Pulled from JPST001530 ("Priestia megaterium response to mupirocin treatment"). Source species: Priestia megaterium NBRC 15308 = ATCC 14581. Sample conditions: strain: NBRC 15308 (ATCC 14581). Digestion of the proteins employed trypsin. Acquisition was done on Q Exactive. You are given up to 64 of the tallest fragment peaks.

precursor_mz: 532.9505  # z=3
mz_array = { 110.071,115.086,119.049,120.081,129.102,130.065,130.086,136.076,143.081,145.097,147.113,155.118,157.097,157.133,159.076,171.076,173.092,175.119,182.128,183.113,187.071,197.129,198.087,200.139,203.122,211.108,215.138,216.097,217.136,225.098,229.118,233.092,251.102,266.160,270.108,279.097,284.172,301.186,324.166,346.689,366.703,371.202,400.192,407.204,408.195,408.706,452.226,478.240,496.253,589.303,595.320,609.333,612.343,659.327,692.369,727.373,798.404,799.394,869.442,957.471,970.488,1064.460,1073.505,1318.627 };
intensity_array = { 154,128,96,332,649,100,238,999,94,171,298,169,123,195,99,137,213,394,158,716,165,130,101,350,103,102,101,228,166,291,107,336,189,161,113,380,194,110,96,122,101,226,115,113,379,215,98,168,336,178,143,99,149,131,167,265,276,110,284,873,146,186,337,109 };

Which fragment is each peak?
y1 +K: 147.11
y2 +H: 284.17
y3 +S: 371.20
y5 +QL: 612.34
y6 +D: 727.37
y7 +A: 798.40
y8 +A: 869.44
y9 +T: 970.49
y1-H2O: 129.10
y1-NH3: 130.09
y2-H2O: 266.16
y5-NH3: 595.32
b2-NH3: 211.11
b3-H2O: 324.17
b5-H2O: 496.25
b6-H2O: 609.33
a2: 200.14
Imm-H: 110.07

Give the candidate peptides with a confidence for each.
QVNTALTAADQLSHK, probability 99%

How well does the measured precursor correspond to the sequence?
The m/z should be 532.9495 in theory, so the error is +1.8 ppm.

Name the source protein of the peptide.
Transketolase-like pyrimidine-binding domain-containing protein (BG04_4213, A0A0B6AK10), residues 225 to 239.

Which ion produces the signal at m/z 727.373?
m/z 727.373 corresponds to y6, i.e. the last 6 residues (DQLSHK), charge 1+.

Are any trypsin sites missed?
None present.